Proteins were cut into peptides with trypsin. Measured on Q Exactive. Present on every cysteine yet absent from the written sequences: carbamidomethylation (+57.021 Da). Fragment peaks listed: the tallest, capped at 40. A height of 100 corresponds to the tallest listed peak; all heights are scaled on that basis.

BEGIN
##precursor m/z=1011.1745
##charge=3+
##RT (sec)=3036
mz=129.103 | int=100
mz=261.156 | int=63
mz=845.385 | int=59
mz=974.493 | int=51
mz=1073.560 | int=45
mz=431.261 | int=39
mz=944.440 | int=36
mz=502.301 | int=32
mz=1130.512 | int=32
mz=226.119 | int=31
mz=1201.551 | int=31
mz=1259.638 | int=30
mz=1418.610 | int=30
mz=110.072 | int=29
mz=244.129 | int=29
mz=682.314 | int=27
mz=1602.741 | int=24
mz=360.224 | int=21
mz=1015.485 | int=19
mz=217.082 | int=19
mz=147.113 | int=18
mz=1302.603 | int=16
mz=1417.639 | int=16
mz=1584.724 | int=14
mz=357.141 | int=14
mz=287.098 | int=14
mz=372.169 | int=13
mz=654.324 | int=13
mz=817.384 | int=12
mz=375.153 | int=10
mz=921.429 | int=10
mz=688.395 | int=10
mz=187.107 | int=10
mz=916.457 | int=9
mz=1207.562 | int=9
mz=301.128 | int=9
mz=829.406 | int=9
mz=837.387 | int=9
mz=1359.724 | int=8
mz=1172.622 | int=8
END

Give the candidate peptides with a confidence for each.
GTSEVAHYVADATDKGAVSVVGGGDSVAAVNK
Confidence: 99%

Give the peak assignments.
y1 at 147.113 | y2 at 261.156 | y3 at 360.224 | y4 at 431.261 | y5 at 502.301 | y7 at 688.395 | y11 at 974.493 | y12 at 1073.560 | y13 at 1172.622 | y14 at 1259.638 | b4 at 375.153 | b7 at 682.314 | b8 at 845.385 | b9 at 944.440 | b10 at 1015.485 | b11 at 1130.512 | b12 at 1201.551 | b13 at 1302.603 | b14 at 1417.639 | b16 at 1602.741 | b17++ at 837.387 | y1-H2O at 129.103 | y2-NH3 at 244.129 | b4-H2O at 357.141 | b16-H2O at 1584.724 | b19-H2O++ at 921.429 | b26-NH3++ at 1207.562 | a7 at 654.324 | a8 at 817.384 | a9 at 916.457 | VS internal at 187.107 | SE internal at 217.082 | GGGD internal at 287.098 | HY internal at 301.128 | AHY internal at 372.169 | immonium H at 110.072

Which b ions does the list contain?
b4, b7, b8, b9, b10, b11, b12, b13, b14, b16 and b17.

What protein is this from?
Phosphoglycerate kinase (pgk, A0A0B7GTT2, Treponema phagedenis), residues 353 to 384.